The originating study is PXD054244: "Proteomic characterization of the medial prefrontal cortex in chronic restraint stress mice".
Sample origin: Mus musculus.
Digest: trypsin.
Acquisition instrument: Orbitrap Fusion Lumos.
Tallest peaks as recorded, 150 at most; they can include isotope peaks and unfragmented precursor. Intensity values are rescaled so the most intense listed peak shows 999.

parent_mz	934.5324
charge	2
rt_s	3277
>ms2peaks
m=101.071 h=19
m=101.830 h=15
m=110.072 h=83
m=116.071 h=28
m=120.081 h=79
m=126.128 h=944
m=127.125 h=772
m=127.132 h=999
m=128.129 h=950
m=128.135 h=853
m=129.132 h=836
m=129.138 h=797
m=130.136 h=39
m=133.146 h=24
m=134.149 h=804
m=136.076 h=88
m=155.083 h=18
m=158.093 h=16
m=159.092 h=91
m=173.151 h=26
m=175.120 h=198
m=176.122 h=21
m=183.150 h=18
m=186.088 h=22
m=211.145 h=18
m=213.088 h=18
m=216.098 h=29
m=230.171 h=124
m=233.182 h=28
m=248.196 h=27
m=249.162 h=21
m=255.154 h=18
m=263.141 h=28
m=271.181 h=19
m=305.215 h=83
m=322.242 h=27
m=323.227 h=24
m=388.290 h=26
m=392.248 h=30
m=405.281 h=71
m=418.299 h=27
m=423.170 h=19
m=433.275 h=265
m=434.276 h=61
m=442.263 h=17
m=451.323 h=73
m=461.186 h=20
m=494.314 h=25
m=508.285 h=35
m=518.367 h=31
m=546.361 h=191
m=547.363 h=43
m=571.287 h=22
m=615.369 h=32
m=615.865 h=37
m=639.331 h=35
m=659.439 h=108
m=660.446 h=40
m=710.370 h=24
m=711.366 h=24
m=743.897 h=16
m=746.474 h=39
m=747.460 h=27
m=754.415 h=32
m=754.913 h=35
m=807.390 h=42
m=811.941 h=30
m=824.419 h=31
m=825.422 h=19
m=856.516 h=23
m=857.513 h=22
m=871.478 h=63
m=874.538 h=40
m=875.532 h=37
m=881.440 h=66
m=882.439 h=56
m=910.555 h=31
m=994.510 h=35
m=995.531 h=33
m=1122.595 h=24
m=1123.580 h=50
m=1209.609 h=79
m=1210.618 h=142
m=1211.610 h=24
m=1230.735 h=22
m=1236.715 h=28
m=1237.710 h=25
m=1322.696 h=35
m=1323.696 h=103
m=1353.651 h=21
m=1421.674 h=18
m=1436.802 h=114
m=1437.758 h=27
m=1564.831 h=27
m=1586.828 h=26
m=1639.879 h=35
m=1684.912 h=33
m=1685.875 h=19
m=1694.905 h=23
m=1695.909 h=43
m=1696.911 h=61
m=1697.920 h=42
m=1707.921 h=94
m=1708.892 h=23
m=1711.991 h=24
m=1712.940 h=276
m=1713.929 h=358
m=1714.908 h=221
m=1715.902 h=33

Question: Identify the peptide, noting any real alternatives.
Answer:
- [TMTpro]-QLISQIGNAMGYIR, high

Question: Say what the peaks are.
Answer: immonium Q 101.071; tag reporter 126.128; tag reporter 127.125; tag reporter 127.132; tag reporter 128.129; tag reporter 128.135; tag reporter 129.132; tag reporter 129.138; tag reporter 130.136; tag reporter 133.146; tag reporter 134.149; immonium Y 136.076; y1-NH3 158.093; y1 175.120; y1 isotope 176.122; y2-NH3 271.181; cleaved tag 305.215; a1 405.281; int AMGY 423.170; b1 433.275; b1 isotope 434.276; y4 508.285; a2 518.367; b2 546.361; b2 isotope 547.363; y5 639.331; b3 659.439; b3 isotope 660.446; y6 710.370; b4 746.474; y7-NH3 807.390; y7 824.419; y7 isotope 825.422; b5-H2O 856.516; b5-H2O isotope 857.513; b5 874.538; y8 881.440; y8 isotope 882.439; y9 994.510; y10 1122.595; y11 1209.609; y12 1322.696

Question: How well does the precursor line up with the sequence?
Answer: Calculated m/z: 934.5228; error: +10.3 ppm.